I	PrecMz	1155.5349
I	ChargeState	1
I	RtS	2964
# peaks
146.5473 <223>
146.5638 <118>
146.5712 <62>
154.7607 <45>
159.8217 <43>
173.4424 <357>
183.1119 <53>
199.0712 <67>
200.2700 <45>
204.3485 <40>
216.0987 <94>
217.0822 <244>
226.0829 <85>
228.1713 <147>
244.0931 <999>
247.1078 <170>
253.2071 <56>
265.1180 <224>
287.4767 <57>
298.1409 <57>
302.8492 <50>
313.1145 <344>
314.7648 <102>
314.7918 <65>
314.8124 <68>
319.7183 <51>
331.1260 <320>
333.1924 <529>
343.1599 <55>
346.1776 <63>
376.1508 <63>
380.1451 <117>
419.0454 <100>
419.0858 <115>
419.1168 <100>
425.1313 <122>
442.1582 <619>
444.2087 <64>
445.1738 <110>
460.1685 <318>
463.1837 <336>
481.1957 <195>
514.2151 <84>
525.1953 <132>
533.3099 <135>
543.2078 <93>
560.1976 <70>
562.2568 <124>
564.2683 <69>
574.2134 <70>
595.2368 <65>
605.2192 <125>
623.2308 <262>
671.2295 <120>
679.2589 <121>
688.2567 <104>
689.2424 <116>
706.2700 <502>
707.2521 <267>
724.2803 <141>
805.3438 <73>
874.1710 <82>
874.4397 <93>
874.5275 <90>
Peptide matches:
1. NESEYTVKW (confidence 99%)
Mods: none | Share of listed intensity explained: 56% | Source protein: Disintegrin and metalloproteinase domain-containing protein 17 (ADAM17, P78536) | Location: 103-111 | Neutral mass: 1154.528 Da
Identified fragments:
internal ES-H2O 199.0712
a2 216.0987
internal ES 217.0822
internal VK 228.1713
b2 244.0931
internal YT-H2O 247.1078
internal YT 265.1180
b3 331.1260
y2 333.1924
internal SEY 380.1451
b4-H2O 442.1582
b4 460.1685
internal SEYT 481.1957
y4 533.3099
a5 595.2368
b5-H2O 605.2192
b5 623.2308
b6-H2O 706.2700
b6-NH3 707.2521
b6 724.2803
b7-H2O 805.3438

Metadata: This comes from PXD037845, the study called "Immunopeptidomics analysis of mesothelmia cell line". Biological source: Homo sapiens. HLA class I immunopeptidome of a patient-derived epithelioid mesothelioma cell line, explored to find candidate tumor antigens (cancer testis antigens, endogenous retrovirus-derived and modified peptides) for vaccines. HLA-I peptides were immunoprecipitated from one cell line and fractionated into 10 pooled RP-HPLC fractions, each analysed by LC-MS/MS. The analysis was done without digesting the sample with a protease. Spectra were acquired on Orbitrap Fusion.